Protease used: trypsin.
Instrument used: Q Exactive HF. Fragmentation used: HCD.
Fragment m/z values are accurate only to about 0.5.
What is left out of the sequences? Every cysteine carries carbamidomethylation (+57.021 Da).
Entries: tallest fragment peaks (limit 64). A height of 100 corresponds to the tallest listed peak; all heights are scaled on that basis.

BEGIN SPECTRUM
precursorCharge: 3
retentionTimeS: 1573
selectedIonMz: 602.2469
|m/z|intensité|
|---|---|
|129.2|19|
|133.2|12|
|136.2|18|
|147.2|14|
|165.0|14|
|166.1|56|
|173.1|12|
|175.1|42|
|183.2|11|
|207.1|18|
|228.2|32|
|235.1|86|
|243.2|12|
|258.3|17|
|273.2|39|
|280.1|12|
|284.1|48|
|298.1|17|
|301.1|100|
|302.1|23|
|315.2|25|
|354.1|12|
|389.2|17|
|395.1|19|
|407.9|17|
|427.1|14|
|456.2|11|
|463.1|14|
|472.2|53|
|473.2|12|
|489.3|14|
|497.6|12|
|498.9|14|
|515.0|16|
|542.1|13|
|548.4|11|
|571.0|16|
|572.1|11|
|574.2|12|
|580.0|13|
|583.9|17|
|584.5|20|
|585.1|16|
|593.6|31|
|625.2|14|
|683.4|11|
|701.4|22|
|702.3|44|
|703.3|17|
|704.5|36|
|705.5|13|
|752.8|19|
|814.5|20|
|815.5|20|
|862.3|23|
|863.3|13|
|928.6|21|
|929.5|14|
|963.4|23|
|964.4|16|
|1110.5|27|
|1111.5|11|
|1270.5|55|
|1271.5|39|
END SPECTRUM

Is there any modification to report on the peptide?
Nope.

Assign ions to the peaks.
b2+ at 301.1, y9+ at 1270.5, y3+ at 472.2, y5+ at 702.3, y1+ at 175.1, y9+ 13C at 1271.5, a2+ at 273.2, y10++ at 704.5, y8+ at 1110.5, y6+ at 862.3, y7+ at 963.4, y11++ at 752.8, y5+ 13C at 703.3, y7+ 13C at 964.4, b7-H2O++ at 463.1, b11+++ at 498.9, y6+ 13C at 863.3, y3+ 13C at 473.2, y8+ 13C at 1111.5

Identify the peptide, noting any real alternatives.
{"YHPHCFTCVMCHR": "near certain"}

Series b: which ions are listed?
b2 and b11.

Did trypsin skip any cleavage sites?
Count: 0.

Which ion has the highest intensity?
m/z 301.1: b2+, the first 2 residues (YH), charge 1+.

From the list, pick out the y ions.
y1, y3, y5, y6, y7, y8, y9, y10 and y11.